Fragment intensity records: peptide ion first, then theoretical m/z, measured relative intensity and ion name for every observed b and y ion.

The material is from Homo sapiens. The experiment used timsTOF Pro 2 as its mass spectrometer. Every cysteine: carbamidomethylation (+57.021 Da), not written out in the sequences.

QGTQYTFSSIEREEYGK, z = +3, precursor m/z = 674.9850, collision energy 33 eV
- 287.135; 100 b3
- 367.198; 19 y3
- 391.196; 57 y6^2+
- 455.717; 17 y7^2+
- 496.240; 20 y4
- 555.775; 98 y9^2+
- 599.291; 39 y10^2+
- 625.283; 24 y5
- 672.825; 40 y11^2+
- 723.349; 45 y12^2+
- 781.384; 9 y6
- 804.881; 17 y13^2+
- 868.910; 19 y14^2+
- 910.427; 32 y7
- 919.434; 17 y15^2+
- 947.945; 10 y16^2+
- 1023.511; 17 y8
- 1113.521; 9 b10
- 1197.575; 8 y10
- 1242.564; 17 b11
- 1344.643; 9 y11

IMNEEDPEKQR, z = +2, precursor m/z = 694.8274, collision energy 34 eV
- 245.132; 85 b2
- 359.175; 53 b3
- 431.272; 11 y3
- 488.217; 28 b4
- 657.368; 100 y5
- 732.287; 46 b6
- 772.395; 55 y6
- 901.437; 45 y7
- 1030.480; 44 y8
- 1144.523; 42 y9
- 1214.536; 40 b10

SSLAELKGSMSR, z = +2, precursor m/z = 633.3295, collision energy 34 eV
- 480.223; 39 y4
- 488.235; 68 b5
- 537.245; 100 y5
- 665.340; 41 y6
- 778.424; 31 y7
- 907.467; 69 y8
- 978.504; 23 y9

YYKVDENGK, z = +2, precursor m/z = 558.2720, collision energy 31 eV
- 318.177; 20 y3
- 447.220; 38 y4
- 562.247; 100 y5
- 661.315; 33 y6
- 789.410; 35 y7